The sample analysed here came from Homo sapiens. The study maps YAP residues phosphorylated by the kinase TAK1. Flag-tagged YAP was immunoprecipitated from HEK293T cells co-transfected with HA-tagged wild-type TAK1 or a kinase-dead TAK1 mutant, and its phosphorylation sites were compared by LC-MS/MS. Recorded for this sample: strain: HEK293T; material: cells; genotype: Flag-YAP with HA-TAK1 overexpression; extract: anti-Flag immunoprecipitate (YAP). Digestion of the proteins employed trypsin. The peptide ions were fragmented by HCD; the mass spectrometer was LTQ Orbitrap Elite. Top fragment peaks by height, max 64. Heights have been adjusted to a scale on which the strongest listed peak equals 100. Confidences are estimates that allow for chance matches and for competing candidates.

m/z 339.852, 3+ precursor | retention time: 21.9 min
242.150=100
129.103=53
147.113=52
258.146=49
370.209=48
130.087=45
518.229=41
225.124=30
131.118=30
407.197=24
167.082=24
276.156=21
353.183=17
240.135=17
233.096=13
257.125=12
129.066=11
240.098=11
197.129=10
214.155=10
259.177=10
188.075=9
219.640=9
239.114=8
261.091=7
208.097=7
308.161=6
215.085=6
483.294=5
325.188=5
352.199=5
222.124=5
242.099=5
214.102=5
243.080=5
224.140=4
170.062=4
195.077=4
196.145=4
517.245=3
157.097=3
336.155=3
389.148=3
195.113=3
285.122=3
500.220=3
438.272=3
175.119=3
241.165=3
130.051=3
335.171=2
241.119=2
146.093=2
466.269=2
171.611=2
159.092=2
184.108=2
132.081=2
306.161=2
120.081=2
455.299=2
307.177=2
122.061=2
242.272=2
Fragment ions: 147.113 -> y1, 276.156 -> y2, 407.197 -> y3, 242.150 -> b2, 370.209 -> b3, 483.294 -> b4, 129.103 -> y1-H2O, 130.087 -> y1-NH3, 258.146 -> y2-H2O, 517.245 -> y4-H2O, 518.229 -> y4-NH3, 224.140 -> b2-H2O, 225.124 -> b2-NH3, 352.199 -> b3-H2O, 353.183 -> b3-NH3, 466.269 -> b4-NH3, 214.155 -> a2, 455.299 -> a4, 233.096 -> ME-CO internal, 243.080 -> ME-H2O internal, 257.125 -> QQ internal, 261.091 -> ME internal, 389.148 -> QME internal
Suggested sequence: LQQLQMEK, confident
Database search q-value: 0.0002; Neutral mass: 1016.534 Da